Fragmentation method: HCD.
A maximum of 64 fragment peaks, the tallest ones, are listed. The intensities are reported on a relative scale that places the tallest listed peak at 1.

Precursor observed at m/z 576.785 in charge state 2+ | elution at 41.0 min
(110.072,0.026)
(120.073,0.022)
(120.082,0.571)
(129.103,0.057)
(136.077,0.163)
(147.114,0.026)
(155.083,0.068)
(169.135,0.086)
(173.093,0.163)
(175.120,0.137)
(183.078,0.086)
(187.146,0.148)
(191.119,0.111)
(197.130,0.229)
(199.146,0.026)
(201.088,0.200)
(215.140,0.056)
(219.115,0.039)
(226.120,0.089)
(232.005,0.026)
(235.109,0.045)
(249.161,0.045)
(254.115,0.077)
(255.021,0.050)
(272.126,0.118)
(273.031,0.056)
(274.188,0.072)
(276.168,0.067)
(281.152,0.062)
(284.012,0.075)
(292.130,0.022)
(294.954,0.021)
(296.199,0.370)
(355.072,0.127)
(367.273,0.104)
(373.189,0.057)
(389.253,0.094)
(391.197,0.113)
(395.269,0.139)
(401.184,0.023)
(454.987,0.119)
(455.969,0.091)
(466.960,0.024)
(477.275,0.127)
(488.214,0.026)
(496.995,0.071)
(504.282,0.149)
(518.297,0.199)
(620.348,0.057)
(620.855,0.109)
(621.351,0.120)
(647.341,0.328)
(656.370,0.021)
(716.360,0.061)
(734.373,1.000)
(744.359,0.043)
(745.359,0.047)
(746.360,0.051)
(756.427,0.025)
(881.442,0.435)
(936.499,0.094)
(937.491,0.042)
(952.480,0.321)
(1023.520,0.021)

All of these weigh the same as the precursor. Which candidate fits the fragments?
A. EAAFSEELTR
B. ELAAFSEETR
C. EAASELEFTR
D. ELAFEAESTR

Select A (EAAFSEELTR).

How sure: firm, 99%
Matched peaks: 734.373 (y6), 120.082 (immonium F), 881.442 (y7), 647.341 (y5), 952.480 (y8), 197.130 (int LT-18), 201.088 (b2), 518.297 (y4), 173.093 (a2), 187.146 (int LT-28), 175.120 (y1), 272.126 (b3), 191.119 (int AF-28), 389.253 (y3), 183.078 (b2-18), 254.115 (b3-18), 276.168 (y2), 716.360 (y6-18), 215.140 (int LT), 235.109 (int FS), 219.115 (int AF), 488.214 (b5-18), 401.184 (b4-18), 1023.520 (y9)